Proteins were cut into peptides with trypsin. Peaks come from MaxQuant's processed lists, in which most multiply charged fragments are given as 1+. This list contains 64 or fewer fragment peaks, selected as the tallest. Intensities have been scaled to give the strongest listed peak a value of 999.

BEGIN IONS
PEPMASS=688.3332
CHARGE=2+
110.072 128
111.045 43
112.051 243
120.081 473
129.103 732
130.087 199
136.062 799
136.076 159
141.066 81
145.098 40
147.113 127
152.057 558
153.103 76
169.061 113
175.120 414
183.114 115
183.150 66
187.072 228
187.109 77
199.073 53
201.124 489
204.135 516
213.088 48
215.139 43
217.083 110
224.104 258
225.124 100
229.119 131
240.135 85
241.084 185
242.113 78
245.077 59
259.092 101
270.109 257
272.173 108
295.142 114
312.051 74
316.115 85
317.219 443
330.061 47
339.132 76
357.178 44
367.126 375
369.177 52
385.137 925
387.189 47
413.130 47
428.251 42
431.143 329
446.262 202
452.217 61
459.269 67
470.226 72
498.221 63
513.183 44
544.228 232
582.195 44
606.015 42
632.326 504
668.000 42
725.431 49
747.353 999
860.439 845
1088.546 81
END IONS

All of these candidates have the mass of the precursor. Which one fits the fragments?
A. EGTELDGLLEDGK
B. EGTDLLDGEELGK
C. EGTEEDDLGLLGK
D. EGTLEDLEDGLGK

B; EGTDLLDGEELGK.

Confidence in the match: 0.99
Matched peaks: 147.11 = y1 +K | 204.14 = y2 +G | 317.22 = y3 +L | 446.26 = y4 +E | 632.33 = y6 +GE | 747.35 = y7 +D | 860.44 = y8 +L | 1088.55 = y10 +DL | 187.07 = b2 +EG | 129.10 = y1-H2O | 130.09 = y1-NH3 | 187.11 = y2-NH3 | 428.25 = y4-H2O | 169.06 = b2-H2O | 270.11 = b3-H2O | 385.14 = b4-H2O | 498.22 = b5-H2O | 199.07 = internal TD-H2O | 201.12 = internal DL-CO | 217.08 = internal TD | 229.12 = internal DL | 241.08 = internal EE-H2O | 259.09 = internal EE | 316.12 = internal GEE | 387.19 = internal GTDL | 431.14 = internal DGEE